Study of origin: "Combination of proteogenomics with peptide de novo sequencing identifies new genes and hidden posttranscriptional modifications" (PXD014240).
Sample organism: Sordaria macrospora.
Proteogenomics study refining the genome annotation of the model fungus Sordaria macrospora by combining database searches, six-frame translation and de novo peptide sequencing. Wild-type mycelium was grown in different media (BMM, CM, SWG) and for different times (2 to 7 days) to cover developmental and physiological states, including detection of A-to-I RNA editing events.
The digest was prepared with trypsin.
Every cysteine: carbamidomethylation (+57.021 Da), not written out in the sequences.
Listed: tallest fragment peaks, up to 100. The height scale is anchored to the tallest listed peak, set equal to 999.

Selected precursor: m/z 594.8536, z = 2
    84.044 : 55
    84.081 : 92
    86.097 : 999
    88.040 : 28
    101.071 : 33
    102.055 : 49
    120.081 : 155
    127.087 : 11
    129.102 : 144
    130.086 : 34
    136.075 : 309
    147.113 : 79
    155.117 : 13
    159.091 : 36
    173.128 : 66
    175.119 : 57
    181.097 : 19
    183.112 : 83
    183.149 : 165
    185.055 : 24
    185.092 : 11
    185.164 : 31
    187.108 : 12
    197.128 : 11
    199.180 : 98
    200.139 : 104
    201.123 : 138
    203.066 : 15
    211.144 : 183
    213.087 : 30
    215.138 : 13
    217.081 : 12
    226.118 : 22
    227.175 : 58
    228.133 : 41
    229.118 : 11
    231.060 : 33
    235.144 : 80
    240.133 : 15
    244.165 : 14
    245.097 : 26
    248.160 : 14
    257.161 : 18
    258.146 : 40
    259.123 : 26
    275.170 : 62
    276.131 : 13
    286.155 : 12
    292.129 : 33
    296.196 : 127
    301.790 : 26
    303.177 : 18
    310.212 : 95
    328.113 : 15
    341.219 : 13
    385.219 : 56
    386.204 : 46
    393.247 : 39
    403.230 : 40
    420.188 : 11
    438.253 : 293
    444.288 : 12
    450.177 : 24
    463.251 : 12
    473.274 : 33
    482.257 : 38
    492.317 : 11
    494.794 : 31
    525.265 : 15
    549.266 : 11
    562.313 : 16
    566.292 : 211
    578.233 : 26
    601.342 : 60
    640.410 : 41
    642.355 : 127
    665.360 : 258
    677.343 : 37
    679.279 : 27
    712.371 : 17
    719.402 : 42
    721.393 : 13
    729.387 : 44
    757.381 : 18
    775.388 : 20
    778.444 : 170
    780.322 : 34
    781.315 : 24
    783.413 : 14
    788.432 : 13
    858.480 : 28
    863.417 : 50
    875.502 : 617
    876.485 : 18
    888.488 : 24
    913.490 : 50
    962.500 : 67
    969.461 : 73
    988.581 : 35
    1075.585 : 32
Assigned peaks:
| m/z | ion |
|---|---|
| 84.044 | Q-NH3 immonium |
| 84.081 | K-NH3 immonium |
| 86.097 | L/I immonium |
| 101.071 | Q immonium |
| 129.102 | y1-H2O |
| 130.086 | y1-NH3 |
| 136.075 | Y immonium |
| 147.113 | y1 |
| 173.128 | a2 |
| 183.112 | b2-H2O |
| 183.149 | internal LP-CO |
| 201.123 | b2 |
| 211.144 | internal LP |
| 257.161 | y2-H2O |
| 258.146 | y2-NH3 |
| 275.170 | y2 |
| 292.129 | internal YQ |
| 296.196 | b3-H2O |
| 310.212 | internal PLV |
| 385.219 | y3-H2O |
| 386.204 | y3-NH3 |
| 393.247 | b4-H2O |
| 403.230 | y3 |
| 420.188 | internal YQQ |
| 438.253 | y7^2 |
| 473.274 | internal PLVY |
| 494.794 | y8^2 |
| 549.266 | y4-NH3 |
| 566.292 | y4 |
| 665.360 | y5 |
| 729.387 | internal PLVYQQ |
| 778.444 | y6 |
| 875.502 | y7 |
| 988.581 | y8 |
Match: LSLPLVYQQK (almost certain, 99%)
Chemical formula: C56H93N13O15 | Theoretical neutral mass: 1187.6914 Da | Mass error: +1.0 ppm | Explained intensity: 68% | Protein match: ERCC4 domain-containing protein (SMACR_05209, A0A8S8ZSG8) | Position in protein: 12-21 | Observed mass: 1187.693 Da | Order not fixed by the main ion series: L1-S2
Looks chimeric with: NILVEPM[Oxidation]PDDPLEQR [z=3] - y1 175.119, b2 228.133, y2 303.177, b3 341.219, y5 642.355, y6 757.381, y8 969.461